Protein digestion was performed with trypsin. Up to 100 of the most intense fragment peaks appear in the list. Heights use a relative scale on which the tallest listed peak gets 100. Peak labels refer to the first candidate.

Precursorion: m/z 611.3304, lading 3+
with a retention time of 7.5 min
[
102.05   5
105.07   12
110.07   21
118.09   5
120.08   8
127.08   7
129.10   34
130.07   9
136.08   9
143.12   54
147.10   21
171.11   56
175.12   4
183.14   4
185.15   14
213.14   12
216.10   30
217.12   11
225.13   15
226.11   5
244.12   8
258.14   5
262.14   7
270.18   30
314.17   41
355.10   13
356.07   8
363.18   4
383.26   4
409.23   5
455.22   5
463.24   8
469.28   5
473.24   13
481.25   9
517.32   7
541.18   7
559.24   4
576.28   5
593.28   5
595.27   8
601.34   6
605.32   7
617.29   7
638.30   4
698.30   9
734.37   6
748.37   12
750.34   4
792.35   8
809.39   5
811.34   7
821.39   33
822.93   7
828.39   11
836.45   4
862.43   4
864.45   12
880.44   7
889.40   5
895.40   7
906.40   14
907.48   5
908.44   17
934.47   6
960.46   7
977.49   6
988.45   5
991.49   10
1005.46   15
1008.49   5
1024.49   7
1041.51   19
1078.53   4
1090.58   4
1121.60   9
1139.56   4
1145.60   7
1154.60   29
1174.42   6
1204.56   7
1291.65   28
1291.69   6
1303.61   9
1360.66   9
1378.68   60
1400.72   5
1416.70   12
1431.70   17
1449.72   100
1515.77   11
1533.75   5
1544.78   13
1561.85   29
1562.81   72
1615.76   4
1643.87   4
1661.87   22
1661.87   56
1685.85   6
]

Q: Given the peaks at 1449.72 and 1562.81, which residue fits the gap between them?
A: Observed difference: 113.09. Matching residue: leucine or isoleucine (L/I). Residue mass: 113.08.

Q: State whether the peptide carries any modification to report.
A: No.

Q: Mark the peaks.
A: imm H 110.07; a2 143.12; b2 171.11; y2 262.14; b3 270.18; y4-H2O 455.22; y4 473.24; y6 617.29; y16-NH3++ 822.93; y8 828.39; y10-NH3 1024.49; y10 1041.51; y11 1154.60; y12 1291.65; y13-H2O 1360.66; y13 1378.68; y14-H2O 1431.70; y14 1449.72; y15-H2O 1544.78; y15 1562.81; y16-H2O 1643.87; y16 1661.87

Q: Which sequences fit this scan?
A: AVVLASHLGRPNGSPNDK (confident)

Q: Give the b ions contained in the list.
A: b2 and b3.

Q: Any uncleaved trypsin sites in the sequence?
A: No missed cleavages.